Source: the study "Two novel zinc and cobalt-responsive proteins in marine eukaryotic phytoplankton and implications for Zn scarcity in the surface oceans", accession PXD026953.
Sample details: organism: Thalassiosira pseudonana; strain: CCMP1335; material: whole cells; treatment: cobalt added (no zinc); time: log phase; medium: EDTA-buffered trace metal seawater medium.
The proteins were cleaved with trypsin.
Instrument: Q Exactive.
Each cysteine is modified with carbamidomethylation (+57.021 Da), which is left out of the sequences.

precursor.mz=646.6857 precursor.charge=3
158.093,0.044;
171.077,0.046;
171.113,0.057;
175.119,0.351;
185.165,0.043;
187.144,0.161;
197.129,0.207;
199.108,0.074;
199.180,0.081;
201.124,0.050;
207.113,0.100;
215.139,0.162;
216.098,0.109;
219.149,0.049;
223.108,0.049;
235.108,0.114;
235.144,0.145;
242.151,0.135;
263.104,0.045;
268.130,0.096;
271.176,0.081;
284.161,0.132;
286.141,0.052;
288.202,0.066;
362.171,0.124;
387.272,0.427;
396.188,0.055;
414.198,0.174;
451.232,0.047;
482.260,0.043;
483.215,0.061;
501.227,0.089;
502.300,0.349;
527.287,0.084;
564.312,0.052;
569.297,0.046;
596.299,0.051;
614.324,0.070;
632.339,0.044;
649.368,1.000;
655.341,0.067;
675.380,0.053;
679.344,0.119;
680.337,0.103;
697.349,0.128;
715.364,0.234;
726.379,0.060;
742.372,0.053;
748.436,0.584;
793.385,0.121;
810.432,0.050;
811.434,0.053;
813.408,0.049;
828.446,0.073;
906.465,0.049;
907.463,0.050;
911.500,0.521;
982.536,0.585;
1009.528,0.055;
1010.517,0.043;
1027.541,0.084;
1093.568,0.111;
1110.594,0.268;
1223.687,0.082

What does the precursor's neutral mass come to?
Neutral mass = 3 × (m/z − 1.00728) = 1937.035 Da.

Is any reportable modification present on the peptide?
No reportable modification.

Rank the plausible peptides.
  LTSPTSQIQAYVFDVIR 99%

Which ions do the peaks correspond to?
649.368 (y5), 982.536 (y8), 748.436 (y6), 911.500 (y7), 387.272 (y3), 175.119 (y1), 502.300 (y4), 1110.594 (y9), 715.364 (b7), 197.129 (b2-H2O), 414.198 (int(PTSQ)), 215.139 (b2), 187.144 (a2), 242.151 (int(QI)), 284.161 (b3-H2O), 697.349 (b7-H2O), 362.171 (int(VFD)), 235.108 (int(AY)), 1093.568 (y9-NH3), 216.098 (int(SQ)), 207.113 (int(AY-CO)), 268.130 (int(TSP-H2O)), 527.287 (int(PTSQI)), 1027.541 (b10), 1223.687 (y10), 271.176 (y2-NH3), 199.108 (int(PT)), 828.446 (b8), 655.341 (int(PTSQIQ)), 288.202 (y2), 171.113 (int(PT-CO)), 1009.528 (b10-H2O), 286.141 (int(TSP)), 810.432 (b8-H2O), 569.297 (b6-H2O), 263.104 (int(FD)), 632.339 (y5-NH3), 158.093 (y1-NH3), 482.260 (b5-H2O), 1010.517 (b10-NH3)
Another precursor seems to contribute: KGM(+15.99)SIM(+15.99)NSFINDIFER [z=3] - 451.232 (y3), 564.312 (y4), 679.344 (y5), 793.385 (y6), 906.465 (y7)